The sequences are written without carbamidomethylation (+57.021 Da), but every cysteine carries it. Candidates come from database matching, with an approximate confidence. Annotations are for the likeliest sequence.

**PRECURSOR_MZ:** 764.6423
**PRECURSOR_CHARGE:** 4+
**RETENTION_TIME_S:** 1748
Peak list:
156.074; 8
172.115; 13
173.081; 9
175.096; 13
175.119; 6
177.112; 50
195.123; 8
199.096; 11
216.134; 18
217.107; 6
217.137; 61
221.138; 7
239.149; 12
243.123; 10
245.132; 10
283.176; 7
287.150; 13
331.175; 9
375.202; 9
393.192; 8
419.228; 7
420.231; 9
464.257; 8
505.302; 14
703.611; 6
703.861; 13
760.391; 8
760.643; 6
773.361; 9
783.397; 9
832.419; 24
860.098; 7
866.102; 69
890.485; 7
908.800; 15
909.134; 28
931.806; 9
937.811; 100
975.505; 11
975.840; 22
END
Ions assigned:
175.12	y1
216.13	internal-SK
217.14	a2
245.13	b2
393.19	y3
703.61	y24(4+)
703.86	y24(4+)+i
760.39	precursor-NH3(4+)
760.64	precursor-NH3(4+)+i
773.36	y7
783.40	y20(3+)
832.42	y21(3+)
866.10	y22(3+)
908.80	y23(3+)
909.13	y23(3+)+i
937.81	y24(3+)
975.51	y25(3+)
975.84	y25(3+)+i
Candidate peptides:
1) MISKTFYQQLRSSERQSLVGPPESMR | probable
Formula: C131H215N39O41S2; Theoretical neutral mass: 3054.5379 Da; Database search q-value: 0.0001; From protein: Eukaryotic translation initiation factor 3 subunit C (eIF3c, A1ZAX1); Location: 675-700; Species: Drosophila melanogaster

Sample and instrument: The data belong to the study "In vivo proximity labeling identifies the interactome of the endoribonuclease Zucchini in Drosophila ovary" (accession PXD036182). Sampled organism(s): Drosophila melanogaster. Sample conditions: material: ovary; genotype: transgenic Zucchini-TurboID; treatment: bait: Zucchini-TurboID; extract: streptavidin-enriched biotinylated peptides. Protease used: trypsin. Which instrument and fragmentation? Orbitrap Eclipse and HCD.